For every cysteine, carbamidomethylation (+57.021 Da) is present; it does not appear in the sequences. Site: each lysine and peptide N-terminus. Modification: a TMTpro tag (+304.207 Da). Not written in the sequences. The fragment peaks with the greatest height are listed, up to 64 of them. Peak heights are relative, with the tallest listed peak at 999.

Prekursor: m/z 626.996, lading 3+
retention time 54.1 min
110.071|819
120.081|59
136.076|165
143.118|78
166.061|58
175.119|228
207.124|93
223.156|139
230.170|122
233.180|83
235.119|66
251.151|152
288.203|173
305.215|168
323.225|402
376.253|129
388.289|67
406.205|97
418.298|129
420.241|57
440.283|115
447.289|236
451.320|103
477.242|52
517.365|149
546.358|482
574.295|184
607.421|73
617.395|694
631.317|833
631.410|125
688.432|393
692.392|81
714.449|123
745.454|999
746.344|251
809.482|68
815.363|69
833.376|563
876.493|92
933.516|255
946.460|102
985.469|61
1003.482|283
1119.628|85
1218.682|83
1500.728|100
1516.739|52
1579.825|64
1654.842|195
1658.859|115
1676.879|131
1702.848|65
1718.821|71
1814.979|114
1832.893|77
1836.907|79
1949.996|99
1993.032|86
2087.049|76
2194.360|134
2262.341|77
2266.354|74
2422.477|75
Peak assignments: 175.119 (y1), 406.205 (y4), 477.242 (y5), 574.295 (y6), 631.317 (y7), 746.344 (y8), 833.376 (y9), 946.460 (y10), 1003.482 (y11), 376.253 (b1), 447.289 (b2), 546.358 (b3), 617.395 (b4), 688.432 (b5), 745.454 (b6), 876.493 (b7), 933.516 (b8), 815.363 (y9-H2O), 985.469 (y11-H2O), 305.215 (intact tag)
Best hit: AAVAAGMGLSDGPAGSSR, 99%
Modified residues: only the fixed ones | Elemental formula: C71[13C]7H132N22[15N]2O27S | Calculated monoisotopic mass: 1877.9590 Da | Intensity explained: 54% | Protein's organism: Rattus norvegicus | Order not fixed by the main ion series: G15-S17

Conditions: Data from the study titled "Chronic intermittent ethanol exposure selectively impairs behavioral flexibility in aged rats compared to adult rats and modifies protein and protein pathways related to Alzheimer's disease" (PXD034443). Organism: Rattus norvegicus. Recorded for this sample: material: hippocampus; time: aged (70 weeks old at start); tmt mix: ethanol gavage and water gavage rats; fraction: 3. Digestion of the proteins employed trypsin. Instrument = Q Exactive HF.